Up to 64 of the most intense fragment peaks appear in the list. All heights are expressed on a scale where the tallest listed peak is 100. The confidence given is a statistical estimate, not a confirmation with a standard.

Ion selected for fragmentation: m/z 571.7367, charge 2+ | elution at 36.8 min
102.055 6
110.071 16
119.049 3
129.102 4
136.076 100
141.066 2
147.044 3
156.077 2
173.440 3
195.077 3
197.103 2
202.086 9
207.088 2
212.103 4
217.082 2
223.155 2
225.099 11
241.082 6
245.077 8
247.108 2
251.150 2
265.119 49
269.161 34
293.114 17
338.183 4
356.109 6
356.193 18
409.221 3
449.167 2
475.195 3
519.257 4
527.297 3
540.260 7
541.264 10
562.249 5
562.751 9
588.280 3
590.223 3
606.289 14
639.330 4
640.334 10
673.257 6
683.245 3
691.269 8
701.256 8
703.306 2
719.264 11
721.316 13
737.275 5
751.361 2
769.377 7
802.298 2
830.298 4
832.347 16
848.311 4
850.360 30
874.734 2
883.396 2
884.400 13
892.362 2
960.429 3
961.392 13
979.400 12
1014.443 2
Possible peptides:
- YEEDSYSHI (confidence 0.99)
Mods: none
Molecular formula: C50H67N11O20
Mass error: +2.2 ppm
Intensity explained: 67%
Bonds covered: 7 of 8
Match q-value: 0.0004
Organism: Homo sapiens
Peak assignments: E immonium 102.055, H immonium 110.071, Y immonium 136.076, int SH-CO 197.103, int SH-H2O 207.088, int ED-CO 217.082, int SH 225.099, int ED 245.077, y2-H2O 251.150, a2 265.119, y2 269.161, b2 293.114, y3-H2O 338.183, y3 356.193, int SYSH 475.195, y4 519.257, y5-H2O 588.280, y5 606.289, y6-H2O 703.306, y6 721.316, y7-H2O 832.347, y7 850.360, y8-H2O 961.392, y8 979.400
Probable co-eluting peptide: QEDEVMRAY (2+), giving y3 409.221, y4 540.260, y5 639.330, y7 883.396

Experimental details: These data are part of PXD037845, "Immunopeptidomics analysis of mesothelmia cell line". The sample was prepared from Homo sapiens. Protease: none. Which instrument? Orbitrap Fusion.